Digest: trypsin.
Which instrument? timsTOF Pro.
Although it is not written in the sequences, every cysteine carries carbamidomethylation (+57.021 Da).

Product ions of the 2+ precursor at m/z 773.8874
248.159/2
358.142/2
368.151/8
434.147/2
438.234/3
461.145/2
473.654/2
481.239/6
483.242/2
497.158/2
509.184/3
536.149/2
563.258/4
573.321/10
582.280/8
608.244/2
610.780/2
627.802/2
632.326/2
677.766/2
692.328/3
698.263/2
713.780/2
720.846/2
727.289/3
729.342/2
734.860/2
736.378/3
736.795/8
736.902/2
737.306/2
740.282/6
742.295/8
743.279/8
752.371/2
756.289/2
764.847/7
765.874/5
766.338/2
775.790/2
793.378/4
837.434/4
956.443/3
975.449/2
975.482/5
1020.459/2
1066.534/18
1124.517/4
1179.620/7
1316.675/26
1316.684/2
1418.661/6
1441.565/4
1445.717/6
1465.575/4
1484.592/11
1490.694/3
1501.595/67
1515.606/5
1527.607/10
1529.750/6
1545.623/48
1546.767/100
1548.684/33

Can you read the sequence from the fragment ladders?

The precursor at m/z 773.8874 with charge 2+ has a neutral mass of 1545.760 Da.

Take water plus a proton (19.018) as the start and read the y series from the C-terminus:
y2 248.159: +229.141 = a gap that fits K + T (order open)
y ion 573.321: +325.162 = an unresolved gap
y ion 736.378: +163.057 = Y
y ion 837.434: +101.056 = T
y ion 1066.534: +229.100 = a gap that fits Q + T (order open)
y ion 1179.620: +113.086 = L/I
y ion 1316.684: +137.064 = H
y ion 1445.717: +129.033 = E
Beyond the last y ion, up to the whole peptide (MH+): 101.05 = T

b series from the N-terminal end, starting value H+ (1.007):
b ion 368.151: +367.144 = an unresolved gap
b ion 481.239: +113.088 = L/I
b ion 582.280: +101.041 = T

Across the two ladders, b 582.280 to the complement of y 837.434: 128.06 = Q

What the steps support is TEHLTQTY[gap 325.162][gap 229.141]; they leave the rest open. Leu and Ile weigh the same, so both are written L.

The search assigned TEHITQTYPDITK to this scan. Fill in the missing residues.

Gap 325.162 -> PDI (325.164)
Gap 229.141 -> TK (229.143)
Calculated mass 1545.767 Da; observed 1545.760 Da.

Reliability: high
Identified fragments:
| m/z | ion |
|---|---|
| 1546.767 | prec+ |
| 1066.534 | y9+ |
| 573.321 | y5+ |
| 368.151 | b3+ |
| 582.280 | b5+ |
| 1179.620 | y10+ |
| 481.239 | b4+ |
| 1445.717 | y12+ |
| 837.434 | y7+ |
| 793.378 | b7-H2O+ |
| 736.378 | y6+ |
| 692.328 | b6-H2O+ |
| 956.443 | b8-H2O+ |
| 1316.684 | y11+ |
| 483.242 | y8++ |
| 248.159 | y2+ |